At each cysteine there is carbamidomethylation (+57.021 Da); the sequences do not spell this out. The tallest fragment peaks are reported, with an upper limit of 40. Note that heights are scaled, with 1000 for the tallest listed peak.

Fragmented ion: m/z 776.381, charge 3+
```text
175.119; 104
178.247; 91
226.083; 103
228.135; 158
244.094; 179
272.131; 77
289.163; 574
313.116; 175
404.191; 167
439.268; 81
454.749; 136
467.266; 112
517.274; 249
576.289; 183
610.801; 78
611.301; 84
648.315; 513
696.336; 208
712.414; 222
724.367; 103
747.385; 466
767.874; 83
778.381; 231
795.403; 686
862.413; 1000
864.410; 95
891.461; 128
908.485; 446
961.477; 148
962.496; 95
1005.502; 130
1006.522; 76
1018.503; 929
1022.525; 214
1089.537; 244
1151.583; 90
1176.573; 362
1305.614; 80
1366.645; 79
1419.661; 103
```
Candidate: APAGGIDNVLNESAGVDVMLDNR
Assignment confidence: 99%
Modifications: none | Calculated mass: 2326.1223 Da | Share of listed intensity explained: 83% | Taxon: Caenorhabditis elegans | Measured neutral mass: 2326.121 Da | Residues whose order the peaks leave open: A1-I6, D7-N8
What each peak is:
```text
175.119; 104 "y1"
178.247; 91 "n/a"
226.083; 103 "internal NE-H2O"
228.135; 158 "internal LN"
244.094; 179 "internal NE"
272.131; 77 "n/a"
289.163; 574 "y2"
313.116; 175 "n/a"
404.191; 167 "y3"
439.268; 81 "a6"
454.749; 136 "n/a"
467.266; 112 "b6"
517.274; 249 "y4"
576.289; 183 "n/a"
610.801; 78 "n/a"
611.301; 84 "n/a"
648.315; 513 "y5"
696.336; 208 "b8"
712.414; 222 "n/a"
724.367; 103 "n/a"
747.385; 466 "y6"
767.874; 83 "n/a"
778.381; 231 "b9-NH3"
795.403; 686 "b9"
862.413; 1000 "y7"
864.410; 95 "n/a"
891.461; 128 "b10-NH3"
908.485; 446 "b10"
961.477; 148 "y8"
962.496; 95 "n/a"
1005.502; 130 "b11-NH3"
1006.522; 76 "n/a"
1018.503; 929 "y9"
1022.525; 214 "b11"
1089.537; 244 "y10"
1151.583; 90 "b12"
1176.573; 362 "y11"
1305.614; 80 "y12"
1366.645; 79 "n/a"
1419.661; 103 "y13"
```

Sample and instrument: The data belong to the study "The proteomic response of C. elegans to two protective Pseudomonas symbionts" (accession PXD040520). The biological material was derived from Caenorhabditis elegans. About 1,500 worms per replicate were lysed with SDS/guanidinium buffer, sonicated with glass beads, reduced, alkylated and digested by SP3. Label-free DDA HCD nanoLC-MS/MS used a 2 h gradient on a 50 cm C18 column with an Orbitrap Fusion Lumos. The sample: material: whole body; genotype: wild type; treatment: Pseudomonas lurida MYb11; time: 12 h post L4 (young adult); medium: peptone-free medium plates. The proteins had been digested by trypsin. The spectra come from Orbitrap Fusion Lumos, and fragmentation was by HCD.